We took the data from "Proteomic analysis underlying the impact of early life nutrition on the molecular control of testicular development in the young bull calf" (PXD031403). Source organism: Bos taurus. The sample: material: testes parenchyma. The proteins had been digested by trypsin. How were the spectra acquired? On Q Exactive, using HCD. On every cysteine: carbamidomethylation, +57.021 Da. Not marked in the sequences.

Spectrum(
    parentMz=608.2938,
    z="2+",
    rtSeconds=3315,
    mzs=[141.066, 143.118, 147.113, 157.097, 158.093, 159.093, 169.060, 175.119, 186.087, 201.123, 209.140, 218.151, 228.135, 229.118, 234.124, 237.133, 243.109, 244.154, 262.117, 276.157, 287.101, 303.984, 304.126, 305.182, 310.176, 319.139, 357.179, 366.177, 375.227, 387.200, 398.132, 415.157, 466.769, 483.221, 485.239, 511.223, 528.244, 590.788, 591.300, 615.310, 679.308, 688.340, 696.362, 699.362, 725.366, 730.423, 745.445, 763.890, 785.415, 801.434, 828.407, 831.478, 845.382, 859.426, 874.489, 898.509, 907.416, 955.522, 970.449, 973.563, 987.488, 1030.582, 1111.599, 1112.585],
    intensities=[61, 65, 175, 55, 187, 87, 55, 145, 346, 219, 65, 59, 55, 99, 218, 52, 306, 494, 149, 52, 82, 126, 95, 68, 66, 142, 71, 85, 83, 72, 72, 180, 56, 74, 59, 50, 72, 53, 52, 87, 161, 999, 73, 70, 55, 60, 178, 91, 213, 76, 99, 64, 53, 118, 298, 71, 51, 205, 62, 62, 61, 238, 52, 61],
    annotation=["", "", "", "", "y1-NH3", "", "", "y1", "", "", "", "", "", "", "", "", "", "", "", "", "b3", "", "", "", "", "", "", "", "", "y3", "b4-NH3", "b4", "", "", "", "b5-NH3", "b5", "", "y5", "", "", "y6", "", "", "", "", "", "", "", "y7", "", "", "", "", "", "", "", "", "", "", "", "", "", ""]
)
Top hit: DGNQIPGFPDR
Estimated confidence: 99%
Chemical formula: C52H78N16O18
Precursor error: +4.1 ppm
Matched intensity: 25%
Bonds covered: 6 of 10
Source protein: Rab-like protein 3 (RABL3, Q32LJ6)
Location: 212-222
Order not shown by the fragments: D1-N3, G7-F8, P9-D10
Likely co-fragmented peptide: NAGVEGSLIVEK, 2+, precursor 608.33. Ions: y1 147.113, b2 186.087, b3 243.109, y2 276.157, y3 375.227, y7 745.445, y8 874.489, y9 973.563, y10 1030.582